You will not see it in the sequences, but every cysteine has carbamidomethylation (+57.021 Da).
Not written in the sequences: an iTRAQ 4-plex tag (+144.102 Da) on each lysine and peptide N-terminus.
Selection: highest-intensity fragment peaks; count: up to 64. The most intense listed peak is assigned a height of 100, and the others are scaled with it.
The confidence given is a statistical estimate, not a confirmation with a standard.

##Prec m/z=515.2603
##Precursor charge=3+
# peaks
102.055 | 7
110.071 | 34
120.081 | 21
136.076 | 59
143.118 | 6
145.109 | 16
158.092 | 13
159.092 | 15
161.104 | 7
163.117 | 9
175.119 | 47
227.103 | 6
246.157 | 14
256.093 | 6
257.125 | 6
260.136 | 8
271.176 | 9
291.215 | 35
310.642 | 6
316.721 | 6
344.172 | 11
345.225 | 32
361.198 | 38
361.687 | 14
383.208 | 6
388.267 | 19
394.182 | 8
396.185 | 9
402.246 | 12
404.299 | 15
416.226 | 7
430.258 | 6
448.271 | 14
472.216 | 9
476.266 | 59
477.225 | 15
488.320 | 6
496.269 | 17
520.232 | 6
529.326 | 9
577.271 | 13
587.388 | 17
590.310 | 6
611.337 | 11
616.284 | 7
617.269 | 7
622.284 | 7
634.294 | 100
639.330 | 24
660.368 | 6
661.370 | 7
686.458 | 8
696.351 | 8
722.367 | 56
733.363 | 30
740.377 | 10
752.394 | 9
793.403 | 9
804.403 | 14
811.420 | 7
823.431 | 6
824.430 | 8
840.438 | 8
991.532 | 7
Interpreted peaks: 634.294: y5, 476.266: b3, 136.076: immonium Y, 722.367: b5-H2O, 175.119: y1, 361.198: y2, 345.225: b2, 733.363: y6, 639.330: b4, 145.109: whole tag, 159.092: immonium W, 246.157: b1, 804.403: y7, 448.271: a3, 158.092: y1-NH3, 577.271: y4, 344.172: y2-NH3, 611.337: a4, 740.377: b5, 793.403: b6-H2O, 394.182: internal VMY, 811.420: b6, 617.269: y5-NH3, 102.055: immonium E, 616.284: y5-H2O
Peptide: TVMYTAVGSEWR [0.99]
Elemental formula: C66[13C]3H106N17[15N]O20S
Precursor error: -2.1 ppm
Intensity explained: 61%
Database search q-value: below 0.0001
Species: Mus musculus
Residues the ladder does not order: S9-E10

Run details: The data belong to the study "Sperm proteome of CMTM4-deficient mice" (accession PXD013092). This sample is of Mus musculus origin. The sample: material: sperm; itraq mix: Cmtm4 knockout and wild type. The enzyme used for digestion was trypsin. MS used: Q Exactive.